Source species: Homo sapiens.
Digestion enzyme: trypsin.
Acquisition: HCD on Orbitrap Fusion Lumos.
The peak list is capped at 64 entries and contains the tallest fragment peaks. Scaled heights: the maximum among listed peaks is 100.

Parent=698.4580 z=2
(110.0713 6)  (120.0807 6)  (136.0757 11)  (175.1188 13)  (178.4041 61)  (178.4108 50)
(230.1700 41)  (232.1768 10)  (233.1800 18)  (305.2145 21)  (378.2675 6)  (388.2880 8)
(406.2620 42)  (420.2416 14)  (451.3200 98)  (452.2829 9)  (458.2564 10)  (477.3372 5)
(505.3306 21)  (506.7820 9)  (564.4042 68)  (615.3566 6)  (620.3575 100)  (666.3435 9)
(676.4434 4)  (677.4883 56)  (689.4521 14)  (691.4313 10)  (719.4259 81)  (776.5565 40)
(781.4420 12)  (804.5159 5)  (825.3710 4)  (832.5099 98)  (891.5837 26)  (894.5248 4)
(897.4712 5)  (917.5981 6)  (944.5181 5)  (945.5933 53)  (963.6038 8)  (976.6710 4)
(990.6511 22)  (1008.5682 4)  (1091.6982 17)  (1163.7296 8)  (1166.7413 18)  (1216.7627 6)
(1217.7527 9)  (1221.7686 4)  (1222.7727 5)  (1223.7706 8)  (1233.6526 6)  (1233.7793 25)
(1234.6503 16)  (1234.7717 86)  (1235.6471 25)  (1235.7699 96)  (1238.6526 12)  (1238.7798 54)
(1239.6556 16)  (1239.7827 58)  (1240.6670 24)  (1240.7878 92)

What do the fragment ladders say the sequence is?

Neutral mass 1394.901 Da (precursor m/z 698.4580, 2+).

We read the y series from the C-terminus, starting from water plus a proton (19.018):
y1 451.3200: +432.3022 = K(+304.21)
y2 564.4042: +113.0842 = L/I
y3 677.4883: +113.0841 = L/I
y4 776.5565: +99.0682 = V
y5 891.5837: +115.0272 = D
y6 990.6511: +99.0674 = V
What is left from the last y ion to MH+: 405.26 = T with the terminal +304.21

b ladder (N-terminus first), start = proton (1.007):
b1 406.2620: +405.2547 = T with the terminal +304.21
b2 505.3306: +99.0686 = V
b3 620.3575: +115.0269 = D
b4 719.4259: +99.0684 = V
b5 832.5099: +113.0840 = L/I
b6 945.5933: +113.0834 = L/I
Subtracting water and the last b ion from MH+: 432.30 = K(+304.21)

Match = (tmtpro)-TVDVLLK(tmtpro), mass (calc.) = 1394.899 Da. Caveat: nothing in these steps tells L from I.

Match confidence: near certain, 99%
Explained peaks: 620.3575: b_3 | 832.5099: b_5 | 451.3200: y_1 | 719.4259: b_4 | 564.4042: y_2 | 677.4883: y_3 | 945.5933: b_6 | 406.2620: b_1 | 776.5565: y_4 | 891.5837: y_5 | 990.6511: y_6 | 305.2145: cleaved tag | 505.3306: b_2 | 689.4521: precursor-H2O^2 | 691.4313: a_4 | 378.2675: a_1 | 917.5981: a_6 | 804.5159: a_5 | 477.3372: a_2